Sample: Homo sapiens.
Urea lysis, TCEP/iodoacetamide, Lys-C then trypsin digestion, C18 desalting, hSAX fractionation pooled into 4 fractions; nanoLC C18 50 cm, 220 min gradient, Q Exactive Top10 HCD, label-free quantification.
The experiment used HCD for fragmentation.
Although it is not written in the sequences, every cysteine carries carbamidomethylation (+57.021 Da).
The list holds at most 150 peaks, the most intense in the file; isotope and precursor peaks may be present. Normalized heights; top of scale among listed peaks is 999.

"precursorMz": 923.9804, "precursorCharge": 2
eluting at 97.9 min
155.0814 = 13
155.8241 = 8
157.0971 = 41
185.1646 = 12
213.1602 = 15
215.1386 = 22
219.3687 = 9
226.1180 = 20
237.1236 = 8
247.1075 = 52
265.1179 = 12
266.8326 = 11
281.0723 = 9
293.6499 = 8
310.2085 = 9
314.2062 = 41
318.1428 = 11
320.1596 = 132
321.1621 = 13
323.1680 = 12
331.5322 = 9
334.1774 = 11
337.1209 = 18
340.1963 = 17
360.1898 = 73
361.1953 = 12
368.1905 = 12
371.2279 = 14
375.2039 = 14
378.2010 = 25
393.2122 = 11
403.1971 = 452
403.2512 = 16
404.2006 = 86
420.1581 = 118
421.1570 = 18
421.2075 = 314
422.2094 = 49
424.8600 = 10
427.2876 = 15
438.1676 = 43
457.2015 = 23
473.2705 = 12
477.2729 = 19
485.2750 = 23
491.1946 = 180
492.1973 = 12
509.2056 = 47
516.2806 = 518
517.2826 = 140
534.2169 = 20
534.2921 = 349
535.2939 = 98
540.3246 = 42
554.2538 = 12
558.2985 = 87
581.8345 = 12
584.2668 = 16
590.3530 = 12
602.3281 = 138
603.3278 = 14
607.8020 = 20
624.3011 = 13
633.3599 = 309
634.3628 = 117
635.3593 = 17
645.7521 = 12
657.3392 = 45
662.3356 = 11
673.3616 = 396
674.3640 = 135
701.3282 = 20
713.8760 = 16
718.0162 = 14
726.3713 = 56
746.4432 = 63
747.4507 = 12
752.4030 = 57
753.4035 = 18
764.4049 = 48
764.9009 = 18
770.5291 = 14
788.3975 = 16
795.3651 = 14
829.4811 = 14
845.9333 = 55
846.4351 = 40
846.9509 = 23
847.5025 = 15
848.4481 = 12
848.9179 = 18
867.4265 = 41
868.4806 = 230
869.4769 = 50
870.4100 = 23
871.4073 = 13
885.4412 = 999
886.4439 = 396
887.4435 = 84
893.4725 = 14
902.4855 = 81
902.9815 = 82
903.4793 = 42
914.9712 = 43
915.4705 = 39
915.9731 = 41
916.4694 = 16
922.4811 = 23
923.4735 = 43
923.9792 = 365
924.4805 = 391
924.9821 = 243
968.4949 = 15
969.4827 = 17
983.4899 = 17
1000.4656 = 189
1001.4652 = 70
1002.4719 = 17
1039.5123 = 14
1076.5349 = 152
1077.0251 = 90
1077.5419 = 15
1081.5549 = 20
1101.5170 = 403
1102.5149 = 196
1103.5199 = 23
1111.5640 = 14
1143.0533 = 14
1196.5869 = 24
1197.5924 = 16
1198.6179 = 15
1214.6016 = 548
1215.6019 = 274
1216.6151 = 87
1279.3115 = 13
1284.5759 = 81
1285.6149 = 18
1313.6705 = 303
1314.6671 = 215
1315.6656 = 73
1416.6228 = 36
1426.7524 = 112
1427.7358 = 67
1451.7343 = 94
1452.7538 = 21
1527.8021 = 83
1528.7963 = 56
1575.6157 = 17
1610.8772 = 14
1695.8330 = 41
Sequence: (carb)-LYTLVLTDPDAPSRKD
Certainty: 99%
Modified residues: carbamylation on the N-terminus | Precursor mass error: -0.5 ppm | Share of listed intensity explained: 78% | Cleavages seen: 10 of 15 | Protein: Phosphatidylethanolamine-binding protein 1 (PEBP1, P30086) | Order not fixed by the main ion series: P9-D10, P12-D16
Interpreted peaks: 885.4412 = y_8, 1214.6016 = y_11, 516.2806 = b_4-H2O, 403.1971 = b_3-H2O, 1101.5170 = y_10, 673.3616 = y_6, 886.4439 = y_8 isotope, 924.4805 = prec 2+ isotope, 923.9792 = prec 2+, 534.2921 = b_4, 421.2075 = b_3, 633.3599 = b_5, 1313.6705 = y_12, 1215.6019 = y_11 isotope, 924.9821 = prec 2+ 2nd isotope, 1314.6671 = y_12 isotope, 1102.5149 = y_10 isotope, 1000.4656 = y_9, 517.2826 = b_4-H2O isotope, 602.3281 = y_5, 674.3640 = y_6 isotope, 320.1596 = b_2, 634.3628 = b_5 isotope, 1426.7524 = y_13, 535.2939 = b_4 isotope, 1216.6151 = y_11 2nd isotope, 404.2006 = b_3-H2O isotope, 887.4435 = y_8 2nd isotope, 1527.8021 = y_14, 360.1898 = int. YTL-H2O, 1315.6656 = y_12 2nd isotope, 1001.4652 = y_9 isotope, 746.4432 = b_6, 1528.7963 = y_14 isotope, 845.9333 = y_15 2+, 247.1075 = int. YT-H2O, 422.2094 = b_3 isotope, 764.4049 = y_14 2+, 657.3392 = y_12 2+, 914.9712 = prec-H2O 2+, 867.4265 = y_8-H2O, 314.2062 = int. TLV, 915.9731 = prec-H2O 2+ 2nd isotope, 157.0971 = b_1, 846.4351 = y_15 2+ isotope, 915.4705 = prec-H2O 2+ isotope, 378.2010 = int. YTL, 1196.5869 = y_11-H2O, 1103.5199 = y_10 2nd isotope, 215.1386 = int. TL, 607.8020 = y_11 2+, 477.2729 = int. YTLV, 764.9009 = y_14 2+ isotope, 1002.4719 = y_9 2nd isotope, 1197.5924 = y_11-H2O isotope, 916.4694 = prec-H2O 2+ 3rd isotope, 713.8760 = y_13 2+, 427.2876 = int. TLVL, 213.1602 = int. LV, 603.3278 = y_5 isotope, 829.4811 = b_7-H2O, 321.1621 = b_2 isotope, 185.1646 = int. LV-CO, 747.4507 = b_6 isotope, 361.1953 = int. YTL-H2O isotope, 265.1179 = int. YT, 848.4481 = b_15-H2O 2+, 393.2122 = a_3, 237.1236 = int. YT-CO